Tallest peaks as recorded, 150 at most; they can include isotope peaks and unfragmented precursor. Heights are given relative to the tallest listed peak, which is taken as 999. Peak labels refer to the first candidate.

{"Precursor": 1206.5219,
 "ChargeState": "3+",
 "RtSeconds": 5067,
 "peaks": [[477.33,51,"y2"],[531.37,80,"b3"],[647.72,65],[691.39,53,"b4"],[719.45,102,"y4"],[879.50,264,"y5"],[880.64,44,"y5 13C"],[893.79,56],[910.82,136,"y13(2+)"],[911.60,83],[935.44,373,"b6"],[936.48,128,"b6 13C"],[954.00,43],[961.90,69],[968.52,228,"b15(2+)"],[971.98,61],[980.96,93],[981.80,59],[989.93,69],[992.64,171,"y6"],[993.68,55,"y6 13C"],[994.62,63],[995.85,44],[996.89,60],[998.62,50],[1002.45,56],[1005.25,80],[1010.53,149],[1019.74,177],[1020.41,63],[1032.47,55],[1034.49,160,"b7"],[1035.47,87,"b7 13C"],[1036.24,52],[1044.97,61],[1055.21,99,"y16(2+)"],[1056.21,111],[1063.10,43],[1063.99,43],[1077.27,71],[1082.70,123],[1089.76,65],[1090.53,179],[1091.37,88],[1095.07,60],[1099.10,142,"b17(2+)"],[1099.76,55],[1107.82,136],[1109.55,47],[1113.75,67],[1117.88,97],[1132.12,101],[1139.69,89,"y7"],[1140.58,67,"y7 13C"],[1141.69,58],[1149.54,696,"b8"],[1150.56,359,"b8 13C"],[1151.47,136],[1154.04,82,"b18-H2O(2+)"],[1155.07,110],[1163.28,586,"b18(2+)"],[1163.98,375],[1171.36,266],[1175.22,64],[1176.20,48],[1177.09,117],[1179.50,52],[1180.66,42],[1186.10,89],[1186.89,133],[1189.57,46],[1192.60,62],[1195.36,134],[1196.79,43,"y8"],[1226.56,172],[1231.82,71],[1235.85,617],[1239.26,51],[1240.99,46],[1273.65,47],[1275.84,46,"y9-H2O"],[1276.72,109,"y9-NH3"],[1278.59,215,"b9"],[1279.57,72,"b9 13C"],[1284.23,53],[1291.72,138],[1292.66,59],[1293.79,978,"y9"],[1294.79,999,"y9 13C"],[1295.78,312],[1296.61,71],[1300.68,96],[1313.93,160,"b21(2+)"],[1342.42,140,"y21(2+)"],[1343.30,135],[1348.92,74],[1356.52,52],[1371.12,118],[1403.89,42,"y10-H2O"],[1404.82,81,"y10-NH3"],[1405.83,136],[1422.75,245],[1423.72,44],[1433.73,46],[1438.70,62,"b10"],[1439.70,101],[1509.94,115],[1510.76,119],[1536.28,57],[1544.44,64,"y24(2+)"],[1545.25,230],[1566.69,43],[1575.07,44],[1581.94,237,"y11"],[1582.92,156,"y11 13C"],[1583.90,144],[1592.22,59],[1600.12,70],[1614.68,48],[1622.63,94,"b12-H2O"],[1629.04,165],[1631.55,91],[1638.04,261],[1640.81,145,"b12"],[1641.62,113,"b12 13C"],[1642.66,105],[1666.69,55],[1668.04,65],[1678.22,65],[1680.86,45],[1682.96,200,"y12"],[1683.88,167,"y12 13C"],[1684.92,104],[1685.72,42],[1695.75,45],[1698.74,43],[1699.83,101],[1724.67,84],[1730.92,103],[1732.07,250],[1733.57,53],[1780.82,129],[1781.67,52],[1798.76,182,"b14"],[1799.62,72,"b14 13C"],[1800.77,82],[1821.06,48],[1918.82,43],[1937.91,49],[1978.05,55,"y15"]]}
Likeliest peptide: (+229.16)-DGEC(+57.02)EDVDEC(+57.02)AMGTHTC(+57.02)QPGFLC(+57.02)QNTK(+229.16) (0.99)
Modifications: a TMT 6/10/11-plex tag on the N-terminus, carbamidomethylation on C4, carbamidomethylation on C10, carbamidomethylation on C17, carbamidomethylation on C23 and a TMT 6/10/11-plex tag on K27
Molecular formula: C140[13C]8H231N39[15N]2O54S5
Calculated mass: 3616.5403 Da
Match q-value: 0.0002
From protein: Fibulin-2 (FBLN2, P98095)
Position in protein: 759-785
Taxon: Homo sapiens
Order not shown by the fragments: D1-E3, E5-D6, G13-T14, Q24-N25, T26-K27

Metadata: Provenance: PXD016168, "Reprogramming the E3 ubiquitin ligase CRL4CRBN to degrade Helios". In terms of species, the sample is from Homo sapiens. Sample details: run type: fraction series; strain: Jurkat; material: cells; health: T-cell acute lymphoblastic leukemia cell line; time: 4 hours; tmt channels: vehicle (DMSO) x3, ALV1 1 µM, ALV2 1 µM; fraction: 18. Proteins were digested with trypsin. Spectra from Orbitrap Fusion Lumos, fragmentation method CID. MS2 resolution: low (0.5 m/z tolerance).